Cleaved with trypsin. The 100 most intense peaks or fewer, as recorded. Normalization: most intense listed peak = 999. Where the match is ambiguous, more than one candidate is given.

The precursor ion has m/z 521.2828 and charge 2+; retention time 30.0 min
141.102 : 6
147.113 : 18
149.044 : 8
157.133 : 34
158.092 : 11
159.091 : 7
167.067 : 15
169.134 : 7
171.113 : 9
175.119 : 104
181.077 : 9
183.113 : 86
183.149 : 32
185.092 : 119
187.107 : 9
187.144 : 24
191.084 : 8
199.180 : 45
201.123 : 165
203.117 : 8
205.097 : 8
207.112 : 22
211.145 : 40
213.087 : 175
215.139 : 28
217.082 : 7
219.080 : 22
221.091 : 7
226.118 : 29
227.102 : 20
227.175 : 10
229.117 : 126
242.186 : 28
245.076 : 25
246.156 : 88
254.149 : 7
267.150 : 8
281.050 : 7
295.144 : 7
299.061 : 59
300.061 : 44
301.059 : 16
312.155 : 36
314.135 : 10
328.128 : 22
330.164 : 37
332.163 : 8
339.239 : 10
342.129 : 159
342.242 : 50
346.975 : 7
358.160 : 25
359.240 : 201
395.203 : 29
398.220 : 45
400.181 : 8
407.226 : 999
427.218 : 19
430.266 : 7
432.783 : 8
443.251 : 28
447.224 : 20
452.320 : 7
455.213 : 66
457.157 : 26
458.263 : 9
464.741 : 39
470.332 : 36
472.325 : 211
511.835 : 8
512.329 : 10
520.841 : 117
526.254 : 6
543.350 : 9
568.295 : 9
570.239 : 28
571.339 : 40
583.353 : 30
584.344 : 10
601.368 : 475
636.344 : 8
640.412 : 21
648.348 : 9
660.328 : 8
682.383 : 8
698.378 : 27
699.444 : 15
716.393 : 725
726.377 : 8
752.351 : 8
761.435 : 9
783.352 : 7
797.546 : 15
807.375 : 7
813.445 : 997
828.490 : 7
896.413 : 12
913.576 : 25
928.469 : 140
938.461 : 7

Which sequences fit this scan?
{"IDPDEIIAR": 0.99}

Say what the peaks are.
y_7++ 407.226 | y_7 813.445 | y_6 716.393 | y_5 601.368 | y_4 472.325 | y_3 359.240 | int DP 213.087 | a_2 201.123 | int PDE 342.129 | y_8 928.469 | b_2 229.117 | int DP-CO 185.092 | y_1 175.119 | y_2 246.156 | int PDEI 455.213 | y_7-H2O++ 398.220 | int II-CO 199.180 | y_8++ 464.741 | y_5-H2O 583.353 | b_5 570.239 | y_6-H2O 698.378 | int DPDE 457.157 | int DE 245.076 | int DEI 358.160 | y_1-NH3 158.092 | y_5-NH3 584.344 | int II 227.175 | int PDEII 568.295 | int DE-CO 217.082

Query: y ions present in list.
y1, y2, y3, y4, y5, y6, y7 and y8.